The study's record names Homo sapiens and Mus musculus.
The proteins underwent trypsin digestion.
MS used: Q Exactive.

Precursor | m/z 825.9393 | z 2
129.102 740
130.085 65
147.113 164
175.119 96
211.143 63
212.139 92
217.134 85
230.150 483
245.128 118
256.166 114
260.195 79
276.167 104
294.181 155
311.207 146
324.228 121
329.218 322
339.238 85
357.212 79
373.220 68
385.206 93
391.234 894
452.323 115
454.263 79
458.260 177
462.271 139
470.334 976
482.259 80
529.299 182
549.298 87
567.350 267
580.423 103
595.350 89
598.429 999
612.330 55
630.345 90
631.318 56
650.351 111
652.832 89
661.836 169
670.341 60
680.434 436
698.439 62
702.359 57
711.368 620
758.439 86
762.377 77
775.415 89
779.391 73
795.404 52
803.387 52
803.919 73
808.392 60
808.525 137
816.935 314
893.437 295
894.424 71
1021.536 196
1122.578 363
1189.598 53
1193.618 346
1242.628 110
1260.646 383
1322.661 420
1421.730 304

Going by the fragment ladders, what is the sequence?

The precursor, m/z 825.9393 with charge state 2+, has neutral mass 1649.864 Da.

From the C-terminus, the y series, with water plus one proton (19.018) as its origin:
y1 147.113: +128.095 = K
y2 294.181: +147.068 = F
y3 391.234: +97.053 = P
y4 462.271: +71.037 = A
y5 549.298: +87.027 = S
y6 650.351: +101.053 = T
y7 779.391: +129.040 = E
y8 893.437: +114.046 = N
y9 1021.536: +128.099 = K
y10 1122.578: +101.042 = T
y11 1193.618: +71.040 = A
y12 1322.661: +129.043 = E
y13 1421.730: +99.069 = V
Beyond the last y ion, up to the whole peptide (MH+): 229.14 = a gap that fits K + T (order open)

Stepping through the b ions from the N-terminus, beginning from a proton (1.007):
b2 230.150: +229.143 = a gap that fits K + T (order open)
b3 329.218: +99.068 = V
b4 458.260: +129.042 = E
b5 529.299: +71.039 = A
b6 630.345: +101.046 = T
b7 758.439: +128.094 = K
b? 1189.598: +431.159 = a gap, not read here
b? 1260.646: +71.048 = A
From the last b ion to the whole peptide (MH+, less water): 372.21 = a gap, not read here

What the steps support is <gap 229.143>VEATKNETSAPFK; they leave the rest open.

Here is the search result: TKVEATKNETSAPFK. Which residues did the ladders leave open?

229.143: TK, 229.143 by calculation
Calculated mass 1649.862 Da; observed 1649.864 Da.

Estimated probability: 99%
Peaks accounted for: 391.234 y3 | 129.102 y1-H2O | 711.368 y13^2 | 230.150 b2 | 1322.661 y12 | 1260.646 b12 | 1122.578 y10 | 1193.618 y11 | 329.218 b3 | 816.935 precursor-H2O^2 | 1421.730 y13 | 893.437 y8 | 1021.536 y9 | 529.299 b5 | 458.260 b4 | 661.836 y12^2 | 147.113 y1 | 294.181 y2 | 311.207 b3-H2O | 462.271 y4 | 245.128 internal PF | 650.351 y6 | 1242.628 b12-H2O | 212.139 b2-H2O | 630.345 b6 | 652.832 y12-H2O^2 | 775.415 y14^2 | 549.298 y5 | 758.439 b7 | 217.134 internal PF-CO | 357.212 internal KVE | 779.391 y7 | 373.220 y3-H2O | 130.085 y1-NH3 | 670.341 b13-H2O^2 | 702.359 y13-H2O^2 | 612.330 b6-H2O | 1189.598 b11